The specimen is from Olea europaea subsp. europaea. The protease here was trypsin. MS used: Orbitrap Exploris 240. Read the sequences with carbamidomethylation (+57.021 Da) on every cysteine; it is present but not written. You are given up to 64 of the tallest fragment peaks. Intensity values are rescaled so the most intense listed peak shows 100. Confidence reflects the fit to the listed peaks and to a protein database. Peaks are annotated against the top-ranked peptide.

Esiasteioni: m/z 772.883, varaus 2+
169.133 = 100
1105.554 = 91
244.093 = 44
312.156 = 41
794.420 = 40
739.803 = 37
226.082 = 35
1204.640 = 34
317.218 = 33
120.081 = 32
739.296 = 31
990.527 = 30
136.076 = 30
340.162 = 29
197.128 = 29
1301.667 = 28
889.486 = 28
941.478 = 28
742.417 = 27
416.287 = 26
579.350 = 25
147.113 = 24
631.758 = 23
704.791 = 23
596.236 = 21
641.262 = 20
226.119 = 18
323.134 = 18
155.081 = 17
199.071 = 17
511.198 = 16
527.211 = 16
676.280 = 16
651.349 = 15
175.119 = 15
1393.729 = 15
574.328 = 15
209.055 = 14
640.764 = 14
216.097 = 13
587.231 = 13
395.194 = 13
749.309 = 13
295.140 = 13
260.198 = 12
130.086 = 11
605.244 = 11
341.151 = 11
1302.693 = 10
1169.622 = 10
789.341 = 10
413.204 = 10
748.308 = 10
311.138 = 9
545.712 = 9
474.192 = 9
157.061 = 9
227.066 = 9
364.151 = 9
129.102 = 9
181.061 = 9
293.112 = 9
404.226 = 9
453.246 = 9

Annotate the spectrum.
mz,ion
147.113,y1
260.198,y2
317.218,y3
416.287,y4
579.350,y5
742.417,y6
889.486,y7
990.527,y8
1105.554,y9
1204.640,y10
1301.667,y11
651.349,y11^2+
244.093,b2
341.151,b3
129.102,y1-H2O
130.086,y1-NH3
226.082,b2-H2O
227.066,b2-NH3
323.134,b3-H2O
216.097,a2
169.133,int(PV-CO)
197.128,int(PV)
311.138,int(FY)
312.156,int(PVD)
364.151,int(DTF)
413.204,int(PVDT)
527.211,int(DTFY)
120.081,immonium F
136.076,immonium Y

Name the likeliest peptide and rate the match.
#1 ENPVDTFYYVGIK, 0.99
Likely co-fragmented peptide: DEDGHGTHTASTAAGSVVPGANLFGYAVGTAR [z=4] - y1 175.119, y4 404.226, y6 574.328, y8 794.420, y14 1393.729